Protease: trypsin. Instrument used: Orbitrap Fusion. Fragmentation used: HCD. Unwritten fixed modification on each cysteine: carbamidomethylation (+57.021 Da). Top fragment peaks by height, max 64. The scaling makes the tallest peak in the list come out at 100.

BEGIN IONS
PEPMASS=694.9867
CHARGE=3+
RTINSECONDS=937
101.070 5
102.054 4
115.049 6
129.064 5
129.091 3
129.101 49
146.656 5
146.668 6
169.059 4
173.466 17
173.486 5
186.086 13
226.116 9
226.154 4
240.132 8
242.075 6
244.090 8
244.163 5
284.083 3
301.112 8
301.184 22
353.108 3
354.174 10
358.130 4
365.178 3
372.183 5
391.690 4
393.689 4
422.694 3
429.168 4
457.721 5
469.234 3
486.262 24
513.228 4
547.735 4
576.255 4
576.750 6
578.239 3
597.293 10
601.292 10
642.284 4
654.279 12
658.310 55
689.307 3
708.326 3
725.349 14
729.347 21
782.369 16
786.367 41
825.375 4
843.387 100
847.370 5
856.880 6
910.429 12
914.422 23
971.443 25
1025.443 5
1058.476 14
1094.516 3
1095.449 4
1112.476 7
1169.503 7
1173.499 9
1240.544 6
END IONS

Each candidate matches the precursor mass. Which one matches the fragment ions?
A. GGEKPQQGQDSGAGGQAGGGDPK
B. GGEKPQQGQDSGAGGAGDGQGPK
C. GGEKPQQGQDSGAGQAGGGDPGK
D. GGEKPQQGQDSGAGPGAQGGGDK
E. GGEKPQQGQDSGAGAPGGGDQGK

Answer: B
Looking at matched b and y ions, we get 25 for A, 28 for B, 23 for C, 21 for D and 21 for E.

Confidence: 0.99
Fragment assignments:
y2	244.163
y3	301.184
y5	486.262
y6	601.292
y7	658.310
y8	729.347
y8(2+)	365.178
y9	786.367
y9(2+)	393.689
y10	843.387
y11	914.422
y11(2+)	457.721
y12	971.443
y13	1058.476
y14	1173.499
b2	115.049
b3	244.090
b4	372.183
b5	469.234
b6	597.293
b7	725.349
b8	782.369
b8(2+)	391.690
b9	910.429
b10	1025.443
b10(2+)	513.228
b11	1112.476
b12	1169.503
b13	1240.544
y1-H2O	129.101
y2-H2O	226.154
y10-H2O	825.375
y15-H2O(2+)	642.284
y19-H2O(2+)	847.370
b4-H2O	354.174
b5-H2O(2+)	226.116
b7-NH3	708.326
b11-NH3	1095.449
b11-H2O(2+)	547.735
b12-H2O(2+)	576.255
b12-NH3(2+)	576.750
precursor-NH3(3+)	689.307
internal-GA	129.064
internal-QG	186.086
internal-GQD	301.112
internal-GDGQ	358.130
internal-QGQD	429.168
internal-PQQGQD	654.279
imm. Q	101.070
imm. E	102.054